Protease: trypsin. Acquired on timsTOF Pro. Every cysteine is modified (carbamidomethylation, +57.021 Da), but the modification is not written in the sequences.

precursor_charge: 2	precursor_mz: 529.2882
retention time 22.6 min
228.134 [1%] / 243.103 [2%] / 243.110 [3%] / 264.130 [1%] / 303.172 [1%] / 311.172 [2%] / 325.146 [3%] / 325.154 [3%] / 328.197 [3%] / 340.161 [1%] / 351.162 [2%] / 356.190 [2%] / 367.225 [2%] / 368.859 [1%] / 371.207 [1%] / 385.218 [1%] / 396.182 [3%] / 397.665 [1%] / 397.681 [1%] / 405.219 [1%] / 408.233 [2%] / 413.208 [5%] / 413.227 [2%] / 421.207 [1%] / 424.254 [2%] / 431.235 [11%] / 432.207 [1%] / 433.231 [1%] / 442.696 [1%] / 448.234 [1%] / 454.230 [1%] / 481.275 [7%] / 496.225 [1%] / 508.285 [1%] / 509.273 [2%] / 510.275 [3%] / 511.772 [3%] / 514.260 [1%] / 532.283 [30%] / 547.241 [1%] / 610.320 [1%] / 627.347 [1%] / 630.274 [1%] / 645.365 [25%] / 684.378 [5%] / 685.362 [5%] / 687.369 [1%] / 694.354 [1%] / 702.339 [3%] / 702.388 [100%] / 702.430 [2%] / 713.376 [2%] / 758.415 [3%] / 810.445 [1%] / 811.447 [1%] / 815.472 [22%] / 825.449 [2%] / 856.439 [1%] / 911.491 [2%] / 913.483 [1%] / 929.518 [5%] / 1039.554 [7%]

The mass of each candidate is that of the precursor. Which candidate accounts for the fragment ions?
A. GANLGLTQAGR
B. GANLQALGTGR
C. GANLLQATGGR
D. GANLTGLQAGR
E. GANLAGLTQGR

It's A: GANLGLTQAGR.

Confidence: high
Peak labels:
228.134,internal-NL
243.110,b3
303.172,y3
328.197,a4
356.190,b4
385.218,a5
396.182,b5-NH3
408.233,y8++
413.208,b5
413.227,y4-H2O
431.235,y4
508.285,b6-H2O
509.273,b6-NH3
532.283,y5
610.320,b7-NH3
627.347,b7
645.365,y6
684.378,y7-H2O
685.362,y7-NH3
702.388,y7
815.472,y8
911.491,y9-H2O
929.518,y9